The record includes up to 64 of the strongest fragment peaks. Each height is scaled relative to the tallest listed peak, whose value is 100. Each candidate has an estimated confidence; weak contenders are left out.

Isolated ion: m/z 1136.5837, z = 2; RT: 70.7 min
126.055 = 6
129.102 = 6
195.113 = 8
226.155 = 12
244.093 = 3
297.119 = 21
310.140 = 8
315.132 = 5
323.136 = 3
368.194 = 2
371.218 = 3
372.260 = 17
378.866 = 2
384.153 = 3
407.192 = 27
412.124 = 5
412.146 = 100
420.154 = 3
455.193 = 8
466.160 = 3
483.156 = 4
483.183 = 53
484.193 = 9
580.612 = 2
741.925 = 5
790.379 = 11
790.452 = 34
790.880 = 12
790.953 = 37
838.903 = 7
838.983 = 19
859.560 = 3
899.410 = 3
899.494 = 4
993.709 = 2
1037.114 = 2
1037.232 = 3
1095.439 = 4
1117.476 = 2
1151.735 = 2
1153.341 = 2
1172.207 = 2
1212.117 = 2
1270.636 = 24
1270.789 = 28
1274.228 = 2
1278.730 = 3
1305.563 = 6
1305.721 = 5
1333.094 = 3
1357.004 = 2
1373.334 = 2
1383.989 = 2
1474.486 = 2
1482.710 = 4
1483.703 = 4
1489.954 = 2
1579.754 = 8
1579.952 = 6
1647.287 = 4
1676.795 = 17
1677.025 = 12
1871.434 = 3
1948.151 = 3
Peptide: (pyro)-QGQDAIPPPDPGEQIFNLPKK [90%]
Chemical formula: C103H158N26O32 | Matched intensity: 41% | Backbone bonds with an ion: 5 of 20 | Taxon: Homo sapiens
Ion assignments:
y1-H2O 129.102
b3 297.119
int. PPD 310.140
int. QDA 315.132
y3 372.260
a4 384.153
int. PPPD 407.192
b4 412.146
b5-NH3 466.160
b5 483.183
b8 790.379

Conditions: organism=Homo sapiens. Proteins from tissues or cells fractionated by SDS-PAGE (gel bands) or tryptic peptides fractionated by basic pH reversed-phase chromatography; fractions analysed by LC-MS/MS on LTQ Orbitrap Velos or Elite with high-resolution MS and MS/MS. The sample: clinical group: histologically normal; time: adult; material: frontal cortex; extract: basic reversed-phase peptide fractionation; method: basic reversed-phase fractionation, LTQ Orbitrap Elite; fraction: 18. Digestion protease: trypsin. The data were collected using HCD fragmentation.